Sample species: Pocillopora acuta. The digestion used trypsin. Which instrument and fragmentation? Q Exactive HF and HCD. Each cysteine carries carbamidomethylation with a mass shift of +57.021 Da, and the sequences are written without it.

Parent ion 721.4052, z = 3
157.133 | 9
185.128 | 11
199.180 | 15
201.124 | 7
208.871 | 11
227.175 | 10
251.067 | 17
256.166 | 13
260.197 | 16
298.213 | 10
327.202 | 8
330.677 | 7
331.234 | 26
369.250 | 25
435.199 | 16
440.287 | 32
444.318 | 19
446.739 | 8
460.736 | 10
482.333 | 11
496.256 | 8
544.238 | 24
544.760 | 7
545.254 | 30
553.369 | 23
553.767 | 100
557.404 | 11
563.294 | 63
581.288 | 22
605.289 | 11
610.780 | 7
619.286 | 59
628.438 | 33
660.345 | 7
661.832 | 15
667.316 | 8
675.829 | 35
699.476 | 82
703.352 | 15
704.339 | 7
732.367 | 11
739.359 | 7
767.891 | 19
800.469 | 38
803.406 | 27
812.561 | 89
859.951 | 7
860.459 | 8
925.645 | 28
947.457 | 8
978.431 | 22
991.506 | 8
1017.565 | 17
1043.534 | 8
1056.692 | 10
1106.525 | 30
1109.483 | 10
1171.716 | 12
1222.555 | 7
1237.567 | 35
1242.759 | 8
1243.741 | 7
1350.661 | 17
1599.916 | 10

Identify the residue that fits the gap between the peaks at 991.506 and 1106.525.
The peaks are 115.019 apart, matching aspartate (D) with residue mass 115.027.

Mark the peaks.
m/z 157.13: int(IA-CO)
m/z 185.13: int(IA)
m/z 199.18: int(II-CO)
m/z 227.18: int(II)
m/z 256.17: int(IAA)
m/z 260.20: y2
m/z 298.21: int(IIA)
m/z 330.68: b6^2
m/z 331.23: y3
m/z 369.25: int(IIAA)
m/z 435.20: int(PAEH)
m/z 444.32: y4
m/z 460.74: b8^2
m/z 496.26: b9^2
m/z 544.24: int(PPYAD)
m/z 544.76: b10-H2O^2
m/z 545.25: b10-NH3^2
m/z 553.77: b10^2
m/z 557.40: y5
m/z 563.29: b5
m/z 610.78: b11-NH3^2
m/z 619.29: b11^2
m/z 628.44: y6
m/z 660.35: b6
m/z 667.32: b12-NH3^2
m/z 675.83: b12^2
m/z 699.48: y7
m/z 732.37: b13^2
m/z 767.89: b14^2
m/z 800.47: y15^2
m/z 803.41: b15^2
m/z 812.56: y8
m/z 859.95: b16^2
m/z 860.46: b16^2 13C
m/z 925.65: y9
m/z 991.51: b9
m/z 1017.57: y19^2
m/z 1056.69: y10
m/z 1106.53: b10
m/z 1171.72: y11
m/z 1237.57: b11
m/z 1242.76: y12
m/z 1350.66: b12
m/z 1599.92: y15

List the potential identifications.
KPAEHPPYADMIIAAILALK (prob. 0.99)

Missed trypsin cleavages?
There are none.

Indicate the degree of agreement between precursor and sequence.
Compared with the calculated m/z (721.4063), the error amounts to -1.5 ppm.

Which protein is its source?
H15 domain-containing protein (PMEA_00006910, A0AAU9WJM5, Pocillopora meandrina), residues 363 to 382.